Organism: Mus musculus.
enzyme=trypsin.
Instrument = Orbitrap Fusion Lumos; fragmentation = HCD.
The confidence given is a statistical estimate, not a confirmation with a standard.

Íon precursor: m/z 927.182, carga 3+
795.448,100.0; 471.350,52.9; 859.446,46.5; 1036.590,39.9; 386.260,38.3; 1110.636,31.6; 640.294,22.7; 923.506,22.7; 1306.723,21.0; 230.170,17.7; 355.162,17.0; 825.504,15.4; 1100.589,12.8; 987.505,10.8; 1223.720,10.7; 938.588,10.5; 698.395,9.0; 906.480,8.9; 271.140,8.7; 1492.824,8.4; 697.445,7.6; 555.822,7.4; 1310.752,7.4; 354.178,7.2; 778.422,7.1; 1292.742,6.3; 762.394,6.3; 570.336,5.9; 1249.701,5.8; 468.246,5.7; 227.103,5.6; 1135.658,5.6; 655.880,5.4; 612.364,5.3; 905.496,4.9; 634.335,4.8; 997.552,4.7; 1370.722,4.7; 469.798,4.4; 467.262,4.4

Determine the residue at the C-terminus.
Arginine, R.

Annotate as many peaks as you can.
634.335 (y6); 762.394 (y8); 859.446 (y9); 987.505 (y10); 1100.589 (y11); 1370.722 (y14); 471.350 (b2); 697.445 (b4); 825.504 (b5); 938.588 (b6); 469.798 (b6++); 1110.636 (b8); 555.822 (b8++); 1223.720 (b9); 612.364 (b9++); 1310.752 (b10); 655.880 (b10++); 570.336 (y6-CH4SO); 698.395 (y8-CH4SO); 795.448 (y9-CH4SO); 923.506 (y10-CH4SO); 1036.590 (y11-CH4SO); 1135.658 (y12-CH4SO); 1249.701 (y13-CH4SO); 1306.723 (y14-CH4SO); 1492.824 (y16-CH4SO); 1292.742 (b10-H2O); 227.103 (internal-PE); 271.140 (internal-VGN); 354.178 (internal-QPGA); 355.162 (internal-PEQ); 467.262 (internal-PGAGAI); 468.246 (internal-PEQL); 640.294 (internal-PEQLGD); 230.170 (tag ion)

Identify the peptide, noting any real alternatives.
LK[TMT6plex]PEQLGDISVGNVLQPGAGAIM[Oxidation]AR
Reliability: 0.99
Could also be: nothing close

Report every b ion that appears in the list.
b2, b4, b5, b6, b8, b9 and b10.

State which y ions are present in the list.
y6, y8, y9, y10, y11 and y14.